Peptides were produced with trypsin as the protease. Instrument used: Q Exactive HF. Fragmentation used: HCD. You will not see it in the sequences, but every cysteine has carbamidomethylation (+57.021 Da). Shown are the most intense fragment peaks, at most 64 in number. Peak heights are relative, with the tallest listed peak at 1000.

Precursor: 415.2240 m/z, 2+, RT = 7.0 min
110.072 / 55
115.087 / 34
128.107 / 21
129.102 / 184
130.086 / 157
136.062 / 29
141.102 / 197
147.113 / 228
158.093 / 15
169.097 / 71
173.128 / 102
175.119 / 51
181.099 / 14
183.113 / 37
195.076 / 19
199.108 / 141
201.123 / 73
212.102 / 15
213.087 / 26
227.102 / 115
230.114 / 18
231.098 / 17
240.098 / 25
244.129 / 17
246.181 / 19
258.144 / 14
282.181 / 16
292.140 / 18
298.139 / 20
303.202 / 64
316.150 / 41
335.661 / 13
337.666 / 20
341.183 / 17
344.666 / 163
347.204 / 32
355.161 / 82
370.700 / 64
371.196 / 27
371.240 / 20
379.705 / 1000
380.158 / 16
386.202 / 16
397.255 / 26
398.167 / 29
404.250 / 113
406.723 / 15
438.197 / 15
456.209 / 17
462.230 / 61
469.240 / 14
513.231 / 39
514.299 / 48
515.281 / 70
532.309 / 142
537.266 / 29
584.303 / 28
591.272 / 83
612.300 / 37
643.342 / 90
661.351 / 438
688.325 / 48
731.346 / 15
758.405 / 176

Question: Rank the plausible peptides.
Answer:
1) APEQTGVK 99%

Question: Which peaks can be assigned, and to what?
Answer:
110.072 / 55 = unassigned
115.087 / 34 = unassigned
128.107 / 21 = unassigned
129.102 / 184 = y1-H2O
130.086 / 157 = y1-NH3
136.062 / 29 = unassigned
141.102 / 197 = a2
147.113 / 228 = y1
158.093 / 15 = unassigned
169.097 / 71 = b2
173.128 / 102 = unassigned
175.119 / 51 = unassigned
181.099 / 14 = unassigned
183.113 / 37 = unassigned
195.076 / 19 = unassigned
199.108 / 141 = int PE-CO
201.123 / 73 = unassigned
212.102 / 15 = int QT-H2O
213.087 / 26 = unassigned
227.102 / 115 = int PE
230.114 / 18 = int QT
231.098 / 17 = unassigned
240.098 / 25 = unassigned
244.129 / 17 = unassigned
246.181 / 19 = y2
258.144 / 14 = y5-NH3 2+
282.181 / 16 = unassigned
292.140 / 18 = unassigned
298.139 / 20 = b3
303.202 / 64 = y3
316.150 / 41 = unassigned
335.661 / 13 = unassigned
337.666 / 20 = unassigned
341.183 / 17 = unassigned
344.666 / 163 = unassigned
347.204 / 32 = unassigned
355.161 / 82 = int PEQ
370.700 / 64 = y7-H2O 2+
371.196 / 27 = y7-NH3 2+
371.240 / 20 = unassigned
379.705 / 1000 = y7 2+
380.158 / 16 = unassigned
386.202 / 16 = int QTGV
397.255 / 26 = unassigned
398.167 / 29 = unassigned
404.250 / 113 = y4
406.723 / 15 = unassigned
438.197 / 15 = unassigned
456.209 / 17 = int PEQT
462.230 / 61 = unassigned
469.240 / 14 = unassigned
513.231 / 39 = int PEQTG
514.299 / 48 = y5-H2O
515.281 / 70 = y5-NH3
532.309 / 142 = y5
537.266 / 29 = unassigned
584.303 / 28 = unassigned
591.272 / 83 = unassigned
612.300 / 37 = int PEQTGV
643.342 / 90 = y6-H2O
661.351 / 438 = y6
688.325 / 48 = unassigned
731.346 / 15 = unassigned
758.405 / 176 = y7

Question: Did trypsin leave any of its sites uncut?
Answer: No.